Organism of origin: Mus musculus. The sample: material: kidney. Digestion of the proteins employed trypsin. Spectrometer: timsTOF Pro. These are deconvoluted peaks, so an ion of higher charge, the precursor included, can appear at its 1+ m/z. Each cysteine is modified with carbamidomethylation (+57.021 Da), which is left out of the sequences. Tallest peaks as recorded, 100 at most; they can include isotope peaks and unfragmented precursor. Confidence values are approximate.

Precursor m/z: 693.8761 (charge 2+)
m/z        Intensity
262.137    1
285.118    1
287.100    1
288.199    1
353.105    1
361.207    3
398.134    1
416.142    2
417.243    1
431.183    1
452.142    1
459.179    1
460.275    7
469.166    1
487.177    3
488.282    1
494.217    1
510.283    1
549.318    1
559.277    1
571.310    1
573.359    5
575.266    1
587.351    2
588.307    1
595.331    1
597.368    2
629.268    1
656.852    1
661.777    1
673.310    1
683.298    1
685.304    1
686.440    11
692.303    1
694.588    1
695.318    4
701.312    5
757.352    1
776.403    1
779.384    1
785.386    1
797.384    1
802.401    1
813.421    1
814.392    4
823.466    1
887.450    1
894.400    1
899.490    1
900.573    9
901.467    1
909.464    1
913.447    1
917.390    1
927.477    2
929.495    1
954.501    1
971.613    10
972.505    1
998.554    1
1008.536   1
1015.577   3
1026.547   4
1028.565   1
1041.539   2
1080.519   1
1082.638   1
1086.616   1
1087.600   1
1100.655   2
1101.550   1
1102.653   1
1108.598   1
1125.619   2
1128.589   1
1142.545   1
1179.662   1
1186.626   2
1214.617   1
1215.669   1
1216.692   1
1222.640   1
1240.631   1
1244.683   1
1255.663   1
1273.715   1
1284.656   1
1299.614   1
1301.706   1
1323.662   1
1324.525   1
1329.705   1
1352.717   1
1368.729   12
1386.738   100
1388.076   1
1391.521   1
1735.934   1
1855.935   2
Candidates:
  GGGDEAK(+86.04)LLVVDK - 90%
Mods: hydroxyisobutyrylation on K7
Chemical formula: C60H103N15O22
Calculated monoisotopic mass: 1385.7402 Da
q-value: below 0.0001
Species: Mus musculus
Measured neutral mass: 1385.738 Da
Explained peaks:
mz,ion
1386.74,prec
686.44,y6
971.61,y8
900.57,y7
460.28,y4
701.31,b7
573.36,y5
1026.55,b10
814.39,b8
487.18,b6
361.21,y3
927.48,b9
1125.62,b11
416.14,b5
1100.66,y9
998.55,a10
398.13,b5-H2O
459.18,a6
262.14,y2
683.30,b7-H2O
673.31,a7
1008.54,b10-H2O
469.17,b6-H2O
909.46,b9-H2O
656.85,y12-NH3^2
1215.67,y10
287.10,b4
1240.63,b12
1255.66,y11-NH3
1082.64,y9-H2O
1108.60,b11-NH3
1222.64,b12-H2O